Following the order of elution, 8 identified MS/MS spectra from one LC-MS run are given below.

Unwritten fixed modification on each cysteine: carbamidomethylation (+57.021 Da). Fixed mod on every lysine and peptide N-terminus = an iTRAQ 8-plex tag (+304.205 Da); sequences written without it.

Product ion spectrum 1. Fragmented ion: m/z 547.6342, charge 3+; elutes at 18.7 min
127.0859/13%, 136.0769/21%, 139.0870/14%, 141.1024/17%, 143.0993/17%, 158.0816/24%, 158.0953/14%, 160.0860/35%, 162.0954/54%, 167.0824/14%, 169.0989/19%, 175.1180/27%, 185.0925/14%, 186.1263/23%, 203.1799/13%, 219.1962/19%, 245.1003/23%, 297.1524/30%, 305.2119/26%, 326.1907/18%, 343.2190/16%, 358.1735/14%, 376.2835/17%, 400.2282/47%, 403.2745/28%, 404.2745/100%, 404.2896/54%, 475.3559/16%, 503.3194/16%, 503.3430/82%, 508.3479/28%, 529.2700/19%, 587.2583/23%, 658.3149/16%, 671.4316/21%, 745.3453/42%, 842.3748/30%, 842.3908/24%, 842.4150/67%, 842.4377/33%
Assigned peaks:
175.1180  y1
400.2282  y4
529.2700  y5
658.3149  y6
745.3453  y7
842.3908  y8
404.2745  b1
503.3430  b2
671.4316  b4
158.0953  y1-NH3
376.2835  a1
475.3559  a2
297.1524  PAQ internal
305.2119  intact tag
What it could be: {"VVPAQPSEEGPAR": "99%"}
Share of listed intensity explained: 43%; Cleavages seen: 9 of 12; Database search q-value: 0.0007

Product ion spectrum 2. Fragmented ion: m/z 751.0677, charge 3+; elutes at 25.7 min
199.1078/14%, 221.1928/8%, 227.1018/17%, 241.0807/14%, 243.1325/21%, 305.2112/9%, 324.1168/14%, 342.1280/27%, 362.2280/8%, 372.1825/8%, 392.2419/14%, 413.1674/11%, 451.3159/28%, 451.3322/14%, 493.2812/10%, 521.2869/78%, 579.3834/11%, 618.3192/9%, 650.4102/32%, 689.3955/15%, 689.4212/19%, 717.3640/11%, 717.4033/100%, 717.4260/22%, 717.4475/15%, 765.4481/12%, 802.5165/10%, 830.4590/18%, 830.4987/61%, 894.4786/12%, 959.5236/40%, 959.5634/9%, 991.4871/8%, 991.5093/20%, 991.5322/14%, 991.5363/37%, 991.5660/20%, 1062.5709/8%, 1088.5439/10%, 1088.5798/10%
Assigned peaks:
451.3159  y1
579.3834  y2
650.4102  y3
765.4481  y4
894.4786  y5
991.5363  y6
1062.5709  y7
392.2419  b1
521.2869  b2
717.4033  b4
830.4987  b5
959.5236  b6
1088.5798  b7
199.1078  EP-CO internal
227.1018  EP internal
243.1325  LE internal
324.1168  PED-H2O internal
342.1280  PED internal
413.1674  APED internal
305.2112  intact tag
What it could be: {"SEPVLEETAPEDAQK": "99%"}
Share of listed intensity explained: 68%; Cleavages seen: 13 of 14; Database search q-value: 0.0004

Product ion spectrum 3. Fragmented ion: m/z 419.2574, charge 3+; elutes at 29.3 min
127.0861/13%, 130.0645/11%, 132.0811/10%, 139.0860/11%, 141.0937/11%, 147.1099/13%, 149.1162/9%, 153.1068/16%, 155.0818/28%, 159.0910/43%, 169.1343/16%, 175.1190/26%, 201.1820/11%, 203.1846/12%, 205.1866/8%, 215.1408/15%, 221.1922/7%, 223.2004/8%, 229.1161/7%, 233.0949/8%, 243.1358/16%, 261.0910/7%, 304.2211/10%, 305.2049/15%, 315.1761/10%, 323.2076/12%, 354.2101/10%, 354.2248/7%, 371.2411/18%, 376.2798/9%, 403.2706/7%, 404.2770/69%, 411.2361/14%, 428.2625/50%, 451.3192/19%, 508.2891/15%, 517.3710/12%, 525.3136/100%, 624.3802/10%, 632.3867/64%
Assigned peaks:
175.1190  y1
371.2411  y3
428.2625  y4
525.3136  y5
624.3802  y6
404.2770  b1
517.3710  b2
632.3867  b3
354.2101  y3-NH3
411.2361  y4-NH3
508.2891  y5-NH3
376.2798  a1
127.0861  PG-CO internal
155.0818  PG internal
229.1161  ID internal
What it could be: {"VIDVPGPVR": "99%"}
Share of listed intensity explained: 59%; Cleavages seen: 7 of 8; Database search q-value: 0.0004

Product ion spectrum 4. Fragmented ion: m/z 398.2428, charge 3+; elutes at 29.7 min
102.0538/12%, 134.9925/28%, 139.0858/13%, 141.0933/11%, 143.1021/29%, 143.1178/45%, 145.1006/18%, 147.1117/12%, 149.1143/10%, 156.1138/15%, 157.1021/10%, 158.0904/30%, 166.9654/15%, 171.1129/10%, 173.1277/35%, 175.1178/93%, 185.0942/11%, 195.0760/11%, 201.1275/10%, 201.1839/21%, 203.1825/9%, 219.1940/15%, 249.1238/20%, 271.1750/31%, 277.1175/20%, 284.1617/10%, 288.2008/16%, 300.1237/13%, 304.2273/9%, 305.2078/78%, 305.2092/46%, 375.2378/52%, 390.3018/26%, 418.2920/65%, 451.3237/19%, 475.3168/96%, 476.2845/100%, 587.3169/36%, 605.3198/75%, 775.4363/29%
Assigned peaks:
175.1178  y1
288.2008  y2
375.2378  y3
476.2845  y4
605.3198  y5
775.4363  y7
418.2920  b1
475.3168  b2
158.0904  y1-NH3
271.1750  y2-NH3
587.3169  y5-H2O
390.3018  a1
143.1178  GL-CO internal
171.1129  GL internal
102.0538  imm E
305.2092  intact tag
What it could be: {"IGLETSLR": "99%"}
Share of listed intensity explained: 63%; Cleavages seen: 7 of 7; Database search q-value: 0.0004

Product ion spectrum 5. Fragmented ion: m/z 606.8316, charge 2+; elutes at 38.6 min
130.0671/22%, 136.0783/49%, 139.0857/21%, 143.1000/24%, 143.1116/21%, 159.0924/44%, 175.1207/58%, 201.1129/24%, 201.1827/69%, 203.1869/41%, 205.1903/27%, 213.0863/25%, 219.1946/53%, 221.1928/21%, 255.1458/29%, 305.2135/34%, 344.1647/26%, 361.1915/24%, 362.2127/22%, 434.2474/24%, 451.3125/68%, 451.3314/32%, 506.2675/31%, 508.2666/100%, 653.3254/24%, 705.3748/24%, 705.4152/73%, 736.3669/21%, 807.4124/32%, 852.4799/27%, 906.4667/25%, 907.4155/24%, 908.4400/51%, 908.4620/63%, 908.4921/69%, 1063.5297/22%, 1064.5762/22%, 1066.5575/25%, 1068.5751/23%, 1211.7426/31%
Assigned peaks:
175.1207  y1
361.1915  y2
508.2666  y3
736.3669  y5
807.4124  y6
705.4152  b4
852.4799  b5
159.0924  imm W
305.2135  intact tag
What it could be: {"TALDFWR": "99%"}
Share of listed intensity explained: 28%; Cleavages seen: 5 of 6; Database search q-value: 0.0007

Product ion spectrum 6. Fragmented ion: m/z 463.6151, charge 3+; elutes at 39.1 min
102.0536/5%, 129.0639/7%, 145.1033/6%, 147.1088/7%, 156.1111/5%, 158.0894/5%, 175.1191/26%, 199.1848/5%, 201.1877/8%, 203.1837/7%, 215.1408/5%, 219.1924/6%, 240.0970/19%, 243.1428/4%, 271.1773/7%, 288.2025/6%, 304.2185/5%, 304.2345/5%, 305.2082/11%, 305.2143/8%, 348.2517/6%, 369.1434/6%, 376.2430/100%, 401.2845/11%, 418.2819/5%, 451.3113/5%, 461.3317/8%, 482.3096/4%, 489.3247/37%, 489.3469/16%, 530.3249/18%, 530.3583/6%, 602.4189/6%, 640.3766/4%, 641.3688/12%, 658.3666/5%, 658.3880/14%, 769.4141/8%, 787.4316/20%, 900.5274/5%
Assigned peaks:
175.1191  y1
288.2025  y2
401.2845  y3
530.3249  y4
658.3880  y5
787.4316  y6
900.5274  y7
376.2430  b1
489.3247  b2
602.4189  b3
158.0894  y1-NH3
271.1773  y2-NH3
640.3766  y5-H2O
641.3688  y5-NH3
769.4141  y6-H2O
348.2517  a1
461.3317  a2
102.0536  imm E
305.2143  intact tag
What it could be: {"ALLEQELLR": "99%"}
Share of listed intensity explained: 67%; Cleavages seen: 8 of 8; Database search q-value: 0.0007

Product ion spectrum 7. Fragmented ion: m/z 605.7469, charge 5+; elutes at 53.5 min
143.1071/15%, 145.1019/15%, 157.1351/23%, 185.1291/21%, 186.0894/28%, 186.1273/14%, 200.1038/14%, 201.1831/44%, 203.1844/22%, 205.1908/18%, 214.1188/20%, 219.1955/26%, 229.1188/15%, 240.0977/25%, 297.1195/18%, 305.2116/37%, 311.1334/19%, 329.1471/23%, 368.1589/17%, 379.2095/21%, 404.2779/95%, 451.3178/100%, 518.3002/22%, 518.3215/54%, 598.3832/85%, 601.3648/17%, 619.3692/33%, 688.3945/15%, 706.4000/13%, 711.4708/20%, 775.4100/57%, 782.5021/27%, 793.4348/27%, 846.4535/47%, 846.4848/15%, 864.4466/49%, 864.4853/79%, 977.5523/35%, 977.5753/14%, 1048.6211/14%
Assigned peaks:
451.3178  y1
598.3832  y2
711.4708  y3
782.5021  y4
404.2779  b1
518.3215  b2
619.3692  b3
706.4000  b4
793.4348  b5
977.5523  b7
601.3648  b3-H2O
688.3945  b4-H2O
775.4100  b5-H2O
846.4535  b6-H2O
185.1291  AL internal
200.1038  GAA internal
214.1188  NV internal
229.1188  DL internal
305.2116  intact tag
What it could be: {"VNTSSALANVDLALEQGAALALFK": "90%"}
Share of listed intensity explained: 58%; Cleavages seen: 10 of 23; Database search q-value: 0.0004

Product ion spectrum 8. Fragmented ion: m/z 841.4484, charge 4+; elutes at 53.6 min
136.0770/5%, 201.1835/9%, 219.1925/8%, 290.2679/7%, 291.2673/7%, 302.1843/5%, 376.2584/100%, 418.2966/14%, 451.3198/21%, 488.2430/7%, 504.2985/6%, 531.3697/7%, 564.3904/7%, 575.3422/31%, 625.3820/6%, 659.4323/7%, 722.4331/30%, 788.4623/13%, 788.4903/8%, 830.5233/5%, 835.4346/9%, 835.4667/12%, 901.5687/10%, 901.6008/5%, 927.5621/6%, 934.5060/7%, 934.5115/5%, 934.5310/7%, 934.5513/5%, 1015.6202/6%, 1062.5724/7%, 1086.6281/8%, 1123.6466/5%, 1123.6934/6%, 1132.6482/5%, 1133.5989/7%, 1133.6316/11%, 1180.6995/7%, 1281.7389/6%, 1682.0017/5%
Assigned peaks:
451.3198  y1
625.3820  y3
722.4331  y4
418.2966  b1
659.4323  b3
788.4903  b4
901.5687  b5
1015.6202  b6
1086.6281  b7
What it could be: {"LLQELNATQFNITDEIMSQFPSSK": "90%"}
Share of listed intensity explained: 25%; Cleavages seen: 9 of 23; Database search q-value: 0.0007

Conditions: Sample organism: Felis catus. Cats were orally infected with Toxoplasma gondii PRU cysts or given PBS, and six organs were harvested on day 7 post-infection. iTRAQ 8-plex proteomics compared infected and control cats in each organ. The digesting enzyme was trypsin. Instrument | TripleTOF 5600.